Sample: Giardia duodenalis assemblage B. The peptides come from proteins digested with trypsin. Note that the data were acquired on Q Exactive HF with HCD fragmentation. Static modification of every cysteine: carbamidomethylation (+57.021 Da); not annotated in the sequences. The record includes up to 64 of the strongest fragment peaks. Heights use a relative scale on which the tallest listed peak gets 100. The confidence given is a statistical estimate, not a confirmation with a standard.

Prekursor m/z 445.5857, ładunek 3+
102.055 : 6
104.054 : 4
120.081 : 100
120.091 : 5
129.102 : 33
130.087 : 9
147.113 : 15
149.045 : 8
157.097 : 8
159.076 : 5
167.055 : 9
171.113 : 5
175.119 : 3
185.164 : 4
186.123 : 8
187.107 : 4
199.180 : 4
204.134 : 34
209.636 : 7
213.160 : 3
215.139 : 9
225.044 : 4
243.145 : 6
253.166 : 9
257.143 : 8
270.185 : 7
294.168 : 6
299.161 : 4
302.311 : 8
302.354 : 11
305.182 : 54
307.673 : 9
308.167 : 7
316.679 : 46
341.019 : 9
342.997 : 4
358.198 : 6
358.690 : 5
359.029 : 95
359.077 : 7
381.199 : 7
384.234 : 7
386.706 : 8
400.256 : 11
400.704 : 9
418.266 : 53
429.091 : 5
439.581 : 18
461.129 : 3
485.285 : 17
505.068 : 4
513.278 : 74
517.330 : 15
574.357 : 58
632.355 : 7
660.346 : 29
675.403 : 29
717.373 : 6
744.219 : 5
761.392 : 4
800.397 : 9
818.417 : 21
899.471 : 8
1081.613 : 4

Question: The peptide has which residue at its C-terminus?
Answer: The residue is lysine (K).

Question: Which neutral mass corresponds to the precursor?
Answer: Result 1333.735 Da; calc: (m/z − 1.00728) × 3.

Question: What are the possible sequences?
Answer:
  LRNEFTGVLTGK, 99%

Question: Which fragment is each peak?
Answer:
102.055 E immonium
120.081 F immonium
129.102 y1-18
130.087 y1-17
147.113 y1
157.097 internal GV
159.076 internal TG
185.164 internal VL-28
186.123 y2-18
187.107 y2-17
204.134 y2
209.636 y4^2+
213.160 internal VL
215.139 internal LT
253.166 b2-17
257.143 b4^2+
305.182 y3
381.199 b6^2+
384.234 b3
400.256 y4-18
400.704 b7-18^2+
418.266 y4
439.581 parent-18^3+
485.285 a4
513.278 b4
517.330 y5
574.357 y6
632.355 a5
660.346 b5
675.403 y7
761.392 b6
800.397 b7-18
818.417 b7
899.471 b8-18

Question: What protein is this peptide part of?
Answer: Glutamate dehydrogenase (QR46_0935, A0A132NY99), residues 183 to 194 (not unique: other genes encoding it, 5).